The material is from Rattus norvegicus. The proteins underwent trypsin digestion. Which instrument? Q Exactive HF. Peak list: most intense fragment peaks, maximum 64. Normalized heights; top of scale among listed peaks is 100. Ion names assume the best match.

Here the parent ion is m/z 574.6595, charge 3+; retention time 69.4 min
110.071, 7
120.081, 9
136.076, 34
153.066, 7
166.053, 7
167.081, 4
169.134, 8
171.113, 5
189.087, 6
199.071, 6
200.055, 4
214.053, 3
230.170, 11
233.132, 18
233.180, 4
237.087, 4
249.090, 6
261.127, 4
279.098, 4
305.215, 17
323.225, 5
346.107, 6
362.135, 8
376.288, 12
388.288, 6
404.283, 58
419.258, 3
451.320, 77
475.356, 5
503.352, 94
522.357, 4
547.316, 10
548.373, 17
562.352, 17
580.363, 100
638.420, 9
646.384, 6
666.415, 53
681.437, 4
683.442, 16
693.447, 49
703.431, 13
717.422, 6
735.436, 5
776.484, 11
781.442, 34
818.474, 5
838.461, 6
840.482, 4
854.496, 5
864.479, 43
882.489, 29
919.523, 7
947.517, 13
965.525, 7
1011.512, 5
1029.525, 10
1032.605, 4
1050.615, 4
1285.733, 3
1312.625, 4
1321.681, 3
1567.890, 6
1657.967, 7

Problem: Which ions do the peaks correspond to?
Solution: y2 580.363, b2 503.352, y1 451.320, b1 404.283, b3 666.415, y3 693.447, b5-H2O 864.479, b4 781.442, imm(Y) 136.076, b5 882.489, M[+15.9949]I-CO internal 233.132, y2-H2O 562.352, cleaved tag 305.215, a1 376.288, y4-CH4SO 776.484, b6 1029.525, a3 638.420, b6-CH4SO 965.525, TM[+15.9949] internal 249.090, a2 475.356, a5 854.496, b6-H2O 1011.512, YD internal 279.098, M[+15.9949]I internal 261.127, y4 840.482

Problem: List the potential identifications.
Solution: [+304.2071]-VVYDTM[+15.9949]IEK[+304.2071], probability 99%

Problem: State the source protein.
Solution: Receptor-type tyrosine-protein phosphatase zeta (Ptprz1, Q62656), residues 337 to 345.

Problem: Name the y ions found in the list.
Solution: y1, y2, y3 and y4.